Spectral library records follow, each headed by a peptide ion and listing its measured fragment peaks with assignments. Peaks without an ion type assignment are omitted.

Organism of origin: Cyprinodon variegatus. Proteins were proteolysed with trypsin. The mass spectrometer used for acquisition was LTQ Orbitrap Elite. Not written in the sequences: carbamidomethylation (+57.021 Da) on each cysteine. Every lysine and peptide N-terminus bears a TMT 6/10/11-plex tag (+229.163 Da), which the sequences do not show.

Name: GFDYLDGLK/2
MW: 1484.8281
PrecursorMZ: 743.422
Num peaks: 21
120.08 5 imm. F
136.08 10 imm. Y
230.17 100 whole tag
259.20 6 a1
286.14 4 internal LDG
287.19 19 b1
376.28 36 y1
406.26 18 a2
434.26 6 b2
489.36 8 y2
546.38 45 y3
549.29 87 b3
661.41 18 y4
684.35 17 a4
712.35 34 b4
797.44 4 a5
825.44 13 b5
937.56 10 y6
940.46 48 b6
997.48 19 b7
1110.56 5 b8
Posterior probability: 99%

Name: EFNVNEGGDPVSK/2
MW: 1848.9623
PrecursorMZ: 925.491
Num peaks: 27
120.08 4 imm. F
230.17 89 whole tag
244.09 5 internal EGG
284.16 4 internal PVS
331.22 29 a1
359.21 56 b1
376.28 20 y1
463.31 44 y2
478.29 12 a2
506.28 24 b2
562.38 5 y3
592.33 19 a3
620.32 62 b3
659.43 100 y4
691.40 24 a4
719.39 17 b4
774.45 4 y5
805.44 4 a5
833.44 21 b5
888.49 15 y7
962.48 10 b6
1017.54 4 y8
1019.50 4 b7
1076.52 4 b8
1131.58 9 y9
1174.51 4 b9-NH3
1191.55 20 b9
Posterior probability: 99%